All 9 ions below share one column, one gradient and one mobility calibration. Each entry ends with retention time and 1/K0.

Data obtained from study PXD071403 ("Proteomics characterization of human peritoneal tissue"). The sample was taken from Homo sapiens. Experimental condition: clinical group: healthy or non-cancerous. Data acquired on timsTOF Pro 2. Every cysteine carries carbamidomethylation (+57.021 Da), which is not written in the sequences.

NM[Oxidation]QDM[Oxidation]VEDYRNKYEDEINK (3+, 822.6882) RT 31.9 min; 1/K0 = 0.944
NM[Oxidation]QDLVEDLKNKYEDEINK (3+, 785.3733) RT 58.0 min; 1/K0 = 0.931
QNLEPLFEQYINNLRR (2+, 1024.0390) RT 74.1 min; 1/K0 = 1.194
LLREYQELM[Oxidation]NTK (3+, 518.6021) RT 26.3 min; 1/K0 = 0.784
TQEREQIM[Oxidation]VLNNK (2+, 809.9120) RT 15.3 min; 1/K0 = 1.053
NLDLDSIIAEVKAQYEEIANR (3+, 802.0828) RT 86.5 min; 1/K0 = 1.046
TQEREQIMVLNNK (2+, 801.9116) RT 21.5 min; 1/K0 = 1.043
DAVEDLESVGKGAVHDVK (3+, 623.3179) RT 51.8 min; 1/K0 = 0.871
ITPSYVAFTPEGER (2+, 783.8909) RT 45.1 min; 1/K0 = 1.014